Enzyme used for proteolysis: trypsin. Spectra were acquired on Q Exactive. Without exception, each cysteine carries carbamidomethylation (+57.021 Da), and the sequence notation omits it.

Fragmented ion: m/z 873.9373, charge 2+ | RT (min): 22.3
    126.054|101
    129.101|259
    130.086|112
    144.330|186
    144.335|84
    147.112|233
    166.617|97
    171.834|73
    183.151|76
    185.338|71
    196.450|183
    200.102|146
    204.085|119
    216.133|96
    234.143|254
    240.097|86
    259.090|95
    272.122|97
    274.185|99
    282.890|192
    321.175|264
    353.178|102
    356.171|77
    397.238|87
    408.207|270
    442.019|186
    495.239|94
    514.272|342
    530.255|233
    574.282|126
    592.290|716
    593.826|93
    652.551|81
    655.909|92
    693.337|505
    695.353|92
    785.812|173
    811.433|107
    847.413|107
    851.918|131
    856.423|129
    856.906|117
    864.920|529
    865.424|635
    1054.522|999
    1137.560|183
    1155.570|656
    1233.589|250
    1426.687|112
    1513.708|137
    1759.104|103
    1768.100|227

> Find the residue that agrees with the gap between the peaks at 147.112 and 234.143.
The distance between the peaks is 87.031, which fits the residue mass of serine (S), 87.032.

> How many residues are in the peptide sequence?
17 residues long.

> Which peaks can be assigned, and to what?
b10+ (1054.522), y6+ (592.290), b11+ (1155.570), prec-NH3++ (865.424), prec-H2O++ (864.920), y7+ (693.337), b5+ (514.272), y4+ (408.207), y3+ (321.175), y1-H2O+ (129.101), y2+ (234.143), y12+ (1233.589), y1+ (147.112), b11-H2O+ (1137.560), b2+ (200.102), b15+ (1513.708), y6-H2O+ (574.282), y1-NH3+ (130.086), b14+ (1426.687), b8+ (811.433), int. PSS (272.122), y2-H2O+ (216.133), y5+ (495.239), y13++ (695.353)

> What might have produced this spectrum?
AQTGRPSLQDTPSSSSK
Assignment confidence: 99%
Runners-up: none in contention

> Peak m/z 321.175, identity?
The ion y3+ gives the peak at m/z 321.175; it corresponds to the last 3 residues (SSK), charge 1+.

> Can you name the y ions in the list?
y1, y2, y3, y4, y5, y6, y7, y12 and y13.

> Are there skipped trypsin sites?
Missed sites: 0.